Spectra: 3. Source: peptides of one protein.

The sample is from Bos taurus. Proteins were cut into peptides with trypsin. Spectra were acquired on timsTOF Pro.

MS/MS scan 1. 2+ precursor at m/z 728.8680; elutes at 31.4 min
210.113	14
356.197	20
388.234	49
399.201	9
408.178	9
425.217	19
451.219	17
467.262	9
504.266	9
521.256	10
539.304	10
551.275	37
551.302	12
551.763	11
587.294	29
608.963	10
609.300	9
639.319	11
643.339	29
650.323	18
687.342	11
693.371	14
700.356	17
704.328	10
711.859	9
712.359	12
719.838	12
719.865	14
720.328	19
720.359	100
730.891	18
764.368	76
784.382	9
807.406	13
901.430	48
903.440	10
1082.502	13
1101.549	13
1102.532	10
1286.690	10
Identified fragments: 388.234 -> y(3) +VNR | 650.323 -> y(5) +FN[+0.9840] | 764.368 -> y(6) +N | 901.430 -> y(7) +H | 451.219 -> y(7)++ | 1101.549 -> y(9) +SI | 551.275 -> y(9)++ | 643.339 -> y(11)++ +LA | 700.356 -> y(12)++ +N | 356.197 -> b(4) | 693.371 -> b(7) +SIH | 807.406 -> b(8) +N | 425.217 -> b(5)-H2O | 719.865 -> prec-H2O++ | 720.359 -> prec-NH3++
Potential peptides:
#1 GNLASIHNFN[+0.9840]VNR, probability 0.90
#2 GNLASIHNFNVN[+0.9840]R, probability 0.05

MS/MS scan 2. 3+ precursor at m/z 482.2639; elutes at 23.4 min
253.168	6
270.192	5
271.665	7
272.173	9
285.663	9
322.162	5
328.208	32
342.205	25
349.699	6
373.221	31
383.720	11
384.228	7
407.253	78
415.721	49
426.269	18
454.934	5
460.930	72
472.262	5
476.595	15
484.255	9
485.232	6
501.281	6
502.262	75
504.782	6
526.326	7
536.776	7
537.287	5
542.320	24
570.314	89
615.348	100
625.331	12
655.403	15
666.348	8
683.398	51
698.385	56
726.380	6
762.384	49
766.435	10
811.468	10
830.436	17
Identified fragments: 272.173 -> y(2) +PR | 373.221 -> y(3) +T | 502.262 -> y(4) +Q[+0.9840] | 615.348 -> y(5) +L | 762.384 -> y(6) +M[+15.9949] | 666.348 -> y(10)++ | 270.192 -> b(2) +IR | 407.253 -> b(3) +H | 570.314 -> b(4) +Y | 285.663 -> b(4)++ | 683.398 -> b(5) +L | 342.205 -> b(5)++ | 830.436 -> b(6) +M[+15.9949] | 415.721 -> b(6)++ | 472.262 -> b(7)++ +L | 536.776 -> b(8)++ +Q[+0.9840] | 484.255 -> y(4)-H2O | 485.232 -> y(4)-NH3 | 698.385 -> y(6)-CH4SO | 811.468 -> y(7)-CH4SO | 253.168 -> b(2)-NH3 | 766.435 -> b(6)-CH4SO | 542.320 -> a(4) | 655.403 -> a(5) | 460.930 -> prec-CH4SO+++ | 476.595 -> prec-NH3+++
Potential peptides:
#1 IRHYLM[+15.9949]LQ[+0.9840]TPR, probability 0.99

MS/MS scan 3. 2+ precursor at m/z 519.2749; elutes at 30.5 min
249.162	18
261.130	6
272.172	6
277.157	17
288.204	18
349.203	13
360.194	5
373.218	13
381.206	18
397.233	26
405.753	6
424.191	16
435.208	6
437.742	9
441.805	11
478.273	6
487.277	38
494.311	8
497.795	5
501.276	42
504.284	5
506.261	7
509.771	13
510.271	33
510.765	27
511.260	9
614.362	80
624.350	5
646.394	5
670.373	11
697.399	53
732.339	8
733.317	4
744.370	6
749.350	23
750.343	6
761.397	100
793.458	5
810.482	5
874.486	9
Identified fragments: 272.172 -> y(2) +PR | 373.218 -> y(3) +T | 501.276 -> y(4) +Q | 614.362 -> y(5) +L | 761.397 -> y(6) +M[+15.9949] | 381.206 -> y(6)++ | 874.486 -> y(7) +L | 437.742 -> y(7)++ | 277.157 -> b(2) +YL | 424.191 -> b(3) +M[+15.9949] | 697.399 -> y(6)-CH4SO | 744.370 -> y(6)-NH3 | 349.203 -> y(6)-CH4SO++ | 810.482 -> y(7)-CH4SO | 360.194 -> b(3)-CH4SO | 749.350 -> b(6)-NH3 | 249.162 -> a(2) | 487.277 -> prec-CH4SO++ | 510.271 -> prec-H2O++ | 510.765 -> prec-NH3++
Potential peptides:
#1 YLM[+15.9949]LQTPR, probability 0.99

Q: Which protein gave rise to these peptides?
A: MGC140461 protein (MGC140461, A4IF76).

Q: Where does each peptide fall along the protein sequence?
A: IRHYLMLQTPR (102-112), YLMLQTPR (105-112), GNLASIHNFNVNR (127-139).

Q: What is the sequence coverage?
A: Together they cover 24 out of 218 residues (11%).